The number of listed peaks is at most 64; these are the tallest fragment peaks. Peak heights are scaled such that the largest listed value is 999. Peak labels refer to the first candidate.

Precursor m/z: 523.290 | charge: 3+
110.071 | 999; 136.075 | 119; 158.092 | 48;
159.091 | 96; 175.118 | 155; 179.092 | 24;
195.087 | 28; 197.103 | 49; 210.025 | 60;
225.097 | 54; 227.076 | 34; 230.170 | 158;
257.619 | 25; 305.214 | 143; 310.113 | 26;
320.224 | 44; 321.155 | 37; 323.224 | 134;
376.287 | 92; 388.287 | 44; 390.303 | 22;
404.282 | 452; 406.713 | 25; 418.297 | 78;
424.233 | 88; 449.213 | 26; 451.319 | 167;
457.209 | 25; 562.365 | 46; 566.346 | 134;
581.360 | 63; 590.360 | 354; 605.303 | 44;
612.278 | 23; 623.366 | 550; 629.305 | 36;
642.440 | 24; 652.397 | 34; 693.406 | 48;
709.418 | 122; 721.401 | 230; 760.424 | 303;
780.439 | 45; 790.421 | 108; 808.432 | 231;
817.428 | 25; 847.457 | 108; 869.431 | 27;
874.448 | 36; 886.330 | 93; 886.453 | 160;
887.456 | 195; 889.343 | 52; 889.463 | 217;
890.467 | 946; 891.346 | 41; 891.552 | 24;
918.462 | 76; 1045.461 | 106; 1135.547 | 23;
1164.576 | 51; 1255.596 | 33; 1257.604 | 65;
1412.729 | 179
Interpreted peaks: {"110.07": "immonium H", "159.09": "immonium W", "195.09": "int. HG", "197.10": "int. SH-CO", "225.10": "int. SH", "305.21": "whole tag", "310.11": "int. HGD", "376.29": "a1+", "404.28": "b1+", "424.23": "y5++", "451.32": "y1+", "562.37": "a2+", "566.35": "y2+", "590.36": "b2+", "623.37": "y3+", "693.41": "a3+", "721.40": "b3+", "760.42": "y4+", "780.44": "a4+", "790.42": "b4-H2O+", "808.43": "b4+", "847.46": "y5+", "1164.58": "y7+"}
ID: (+304.21)-VWMSHGDK(+304.21)
Estimated confidence: very strong
Other contenders: none in contention
Calculated monoisotopic mass: 1566.8474 Da
Backbone bonds with an ion: 7 of 7
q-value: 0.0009
Measured neutral mass: 1566.848 Da
Order taken from the database: none

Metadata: The protein sample was treated with trypsin for digestion. Instrument | Orbitrap Exploris 480. Fragment peaks have been charge-reduced to 1+ wherever their charge could be determined.